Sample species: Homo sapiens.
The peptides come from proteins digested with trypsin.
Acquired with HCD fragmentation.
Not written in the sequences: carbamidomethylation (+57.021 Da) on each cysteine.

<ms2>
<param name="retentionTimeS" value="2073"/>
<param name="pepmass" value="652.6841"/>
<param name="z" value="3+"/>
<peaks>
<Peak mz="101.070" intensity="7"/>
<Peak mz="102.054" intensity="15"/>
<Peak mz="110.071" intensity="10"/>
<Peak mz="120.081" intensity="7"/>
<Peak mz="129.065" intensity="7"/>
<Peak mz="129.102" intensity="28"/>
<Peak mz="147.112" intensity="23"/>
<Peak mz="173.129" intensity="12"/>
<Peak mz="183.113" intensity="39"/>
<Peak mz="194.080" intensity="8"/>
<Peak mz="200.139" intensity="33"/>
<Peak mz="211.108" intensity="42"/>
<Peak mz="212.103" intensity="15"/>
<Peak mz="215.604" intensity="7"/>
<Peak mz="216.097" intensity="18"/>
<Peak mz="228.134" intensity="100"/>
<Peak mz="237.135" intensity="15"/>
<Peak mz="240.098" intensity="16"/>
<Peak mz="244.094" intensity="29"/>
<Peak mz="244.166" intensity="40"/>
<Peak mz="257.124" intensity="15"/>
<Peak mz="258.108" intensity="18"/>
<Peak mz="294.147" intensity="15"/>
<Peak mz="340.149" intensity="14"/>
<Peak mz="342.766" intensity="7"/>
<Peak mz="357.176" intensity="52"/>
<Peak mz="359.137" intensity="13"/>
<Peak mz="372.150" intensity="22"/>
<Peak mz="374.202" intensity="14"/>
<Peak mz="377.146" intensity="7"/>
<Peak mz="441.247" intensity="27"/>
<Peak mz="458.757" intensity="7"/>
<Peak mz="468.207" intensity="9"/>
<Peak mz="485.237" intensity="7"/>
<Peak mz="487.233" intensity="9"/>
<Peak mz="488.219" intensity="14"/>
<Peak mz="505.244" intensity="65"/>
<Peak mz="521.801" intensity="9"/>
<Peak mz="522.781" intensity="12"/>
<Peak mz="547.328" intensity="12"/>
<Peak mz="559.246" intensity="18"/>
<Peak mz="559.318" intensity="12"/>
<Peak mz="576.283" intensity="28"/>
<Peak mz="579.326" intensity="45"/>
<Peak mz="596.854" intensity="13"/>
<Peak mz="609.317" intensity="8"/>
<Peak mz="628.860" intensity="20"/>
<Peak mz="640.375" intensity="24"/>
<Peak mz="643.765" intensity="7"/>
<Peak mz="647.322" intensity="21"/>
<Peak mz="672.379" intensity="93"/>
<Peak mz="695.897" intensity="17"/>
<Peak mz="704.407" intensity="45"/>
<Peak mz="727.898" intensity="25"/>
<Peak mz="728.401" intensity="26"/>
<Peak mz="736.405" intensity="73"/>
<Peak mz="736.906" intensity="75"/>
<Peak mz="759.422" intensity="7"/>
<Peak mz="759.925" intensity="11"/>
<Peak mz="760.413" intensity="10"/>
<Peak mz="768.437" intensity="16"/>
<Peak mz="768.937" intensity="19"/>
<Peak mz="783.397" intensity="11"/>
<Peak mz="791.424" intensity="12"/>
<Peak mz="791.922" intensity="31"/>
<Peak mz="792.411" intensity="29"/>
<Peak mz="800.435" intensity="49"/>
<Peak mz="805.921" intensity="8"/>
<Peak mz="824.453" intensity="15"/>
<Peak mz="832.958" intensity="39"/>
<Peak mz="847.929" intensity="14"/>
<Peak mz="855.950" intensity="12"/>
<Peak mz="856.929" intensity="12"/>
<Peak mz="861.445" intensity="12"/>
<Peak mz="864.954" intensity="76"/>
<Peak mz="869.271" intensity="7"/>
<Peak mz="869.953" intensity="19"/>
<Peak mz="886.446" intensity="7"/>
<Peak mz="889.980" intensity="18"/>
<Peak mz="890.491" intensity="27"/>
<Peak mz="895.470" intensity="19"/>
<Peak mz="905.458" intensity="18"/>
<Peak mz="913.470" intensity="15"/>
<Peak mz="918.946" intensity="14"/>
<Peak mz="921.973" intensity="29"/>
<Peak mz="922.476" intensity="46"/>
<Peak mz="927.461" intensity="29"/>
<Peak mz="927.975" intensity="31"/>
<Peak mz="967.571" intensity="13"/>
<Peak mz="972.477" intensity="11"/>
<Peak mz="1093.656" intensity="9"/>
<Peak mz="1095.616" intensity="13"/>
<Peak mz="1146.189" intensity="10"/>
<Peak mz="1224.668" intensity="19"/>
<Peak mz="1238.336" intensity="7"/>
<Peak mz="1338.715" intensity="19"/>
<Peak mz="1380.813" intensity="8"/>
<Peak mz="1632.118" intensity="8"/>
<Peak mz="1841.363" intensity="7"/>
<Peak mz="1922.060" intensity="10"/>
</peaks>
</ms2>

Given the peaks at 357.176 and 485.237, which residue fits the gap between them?
It works out to 128.061, which fits glutamine (Q) (residue mass 128.059).

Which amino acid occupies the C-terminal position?
It is lysine (K).

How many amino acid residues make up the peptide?
Length: 17 residues.

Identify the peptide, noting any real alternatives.
- LNEQQSVLQRIAAPNM[Oxidation]K: 0.99

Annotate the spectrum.
147.112 (y1), 294.147 (y2), 505.244 (y4), 576.283 (y5), 647.322 (y6), 760.413 (y7), 458.757 (y8++), 522.781 (y9++), 579.326 (y10++), 628.860 (y11++), 672.379 (y12++), 736.405 (y13++), 800.435 (y14++), 864.954 (y15++), 921.973 (y16++), 228.134 (b2), 357.176 (b3), 485.237 (b4), 905.458 (b16++), 129.102 (y1-H2O), 441.247 (y4-CH4SO), 487.233 (y4-H2O), 488.219 (y4-NH3), 559.246 (y5-NH3), 547.328 (y10-CH4SO++), 640.375 (y12-CH4SO++), 704.407 (y13-CH4SO++), 727.898 (y13-NH3++), 768.437 (y14-CH4SO++), 791.424 (y14-H2O++), 791.922 (y14-NH3++), 832.958 (y15-CH4SO++), 855.950 (y15-H2O++), 889.980 (y16-CH4SO++), 913.470 (y16-NH3++), 211.108 (b2-NH3), 340.149 (b3-NH3), 468.207 (b4-NH3), 895.470 (b8-NH3), 200.139 (a2), 212.103 (internal PN), 216.097 (internal QS), 240.098 (internal EQ-H2O), 244.094 (internal NE), 257.124 (internal QQ), 258.108 (internal EQ), 359.137 (internal PNM[Oxidation]), 372.150 (internal NEQ), 101.070 (imm(Q)), 102.054 (imm(E)), 728.401 (y13-NH3++ isotope), 736.906 (y13++ isotope), 768.937 (y14-CH4SO++ isotope), 922.476 (y16++ isotope)

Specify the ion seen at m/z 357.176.
The m/z 357.176 peak is b3, meaning the first 3 residues (LNE), charge 1+.

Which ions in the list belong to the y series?
y1, y2, y4, y5, y6, y7, y8, y9, y10, y11, y12, y13, y14, y15 and y16.